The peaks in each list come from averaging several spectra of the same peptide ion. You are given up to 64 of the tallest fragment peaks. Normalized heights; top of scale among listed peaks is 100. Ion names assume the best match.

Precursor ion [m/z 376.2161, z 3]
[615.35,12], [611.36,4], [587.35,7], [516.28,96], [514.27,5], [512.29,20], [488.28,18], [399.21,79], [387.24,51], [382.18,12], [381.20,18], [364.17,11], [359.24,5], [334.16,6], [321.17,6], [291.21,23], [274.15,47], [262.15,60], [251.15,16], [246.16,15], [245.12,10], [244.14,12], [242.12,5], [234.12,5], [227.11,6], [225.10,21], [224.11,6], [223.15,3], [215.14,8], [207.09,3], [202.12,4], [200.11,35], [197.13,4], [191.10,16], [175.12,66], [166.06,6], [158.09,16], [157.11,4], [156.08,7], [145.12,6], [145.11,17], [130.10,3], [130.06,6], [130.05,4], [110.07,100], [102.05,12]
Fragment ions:
110.07  immonium H
516.28  b3
399.21  y3
175.12  y1
262.15  y2
387.24  b2
274.15  b1
200.11  y3++
225.10  int(HS)
512.29  y4
381.20  y3-H2O
488.28  a3
145.11  tag ion
191.10  y3-H2O++
251.15  int(IH)
158.09  y1-NH3
246.16  a1
102.05  immonium E
382.18  y3-NH3
244.14  y2-H2O
615.35  b4
245.12  y2-NH3
587.35  a4
359.24  a2
611.36  y5
157.11  y1-H2O
223.15  int(IH-CO)
207.09  int(HS-H2O)
Candidate peptides:
  (itraq4)-ELEVIHSR, 0.99
Modified residues: an iTRAQ 4-plex tag on the N-terminus
Formula: C46[13C]3H83N14[15N]O15
Cleavages seen: 7 of 7
Order not fixed by the main ion series: none

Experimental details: Taxon: Arabidopsis thaliana. Fragmentation method: HCD.